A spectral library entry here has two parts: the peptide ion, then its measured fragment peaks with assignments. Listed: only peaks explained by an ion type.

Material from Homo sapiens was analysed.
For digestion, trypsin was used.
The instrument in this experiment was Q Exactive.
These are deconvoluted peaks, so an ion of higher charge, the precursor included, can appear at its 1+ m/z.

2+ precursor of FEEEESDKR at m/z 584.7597
175.119 15.91 [y1]
241.081 3.59 [internal-EE-H2O]
249.123 50.34 [a2]
259.091 3.86 [internal-EE]
277.118 29.54 [b2]
303.213 58.89 [y2]
406.160 12.40 [b3]
446.704 12.48 [y7^2+]
502.220 12.32 [y8-H2O^2+]
505.271 14.88 [y4]
511.226 11.18 [y8^2+]
634.316 19.96 [y5]
763.360 26.00 [y6]
874.387 36.50 [y7-H2O]
892.400 100.00 [y7]
1021.449 13.56 [y8]
1168.510 87.65 [precursor]
Probability: 99%

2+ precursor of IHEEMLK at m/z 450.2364
147.112 24.69 [y1]
223.155 6.24 [a2]
251.149 27.44 [b2]
259.090 6.08 [internal-EE]
260.196 4.01 [y2]
267.109 6.70 [internal-HE]
390.131 5.11 [internal-EEM]
396.149 6.36 [internal-HEE]
509.234 5.57 [b4]
527.194 17.48 [internal-HEEM]
640.270 14.75 [b5]
649.320 30.52 [y5]
786.378 100.00 [y6]
899.465 26.71 [precursor]
Probability: 98%

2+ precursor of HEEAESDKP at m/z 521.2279
239.114 6.48 [a2]
249.099 7.03 [b2-H2O]
267.109 57.32 [b2]
378.140 27.32 [b3-H2O]
396.153 9.16 [b3]
467.192 13.82 [b4]
596.234 49.44 [b5]
775.346 14.48 [y7]
798.293 100.00 [b7]
904.392 9.19 [y8]
926.388 26.51 [b8]
1041.447 50.29 [precursor]
Probability: 99%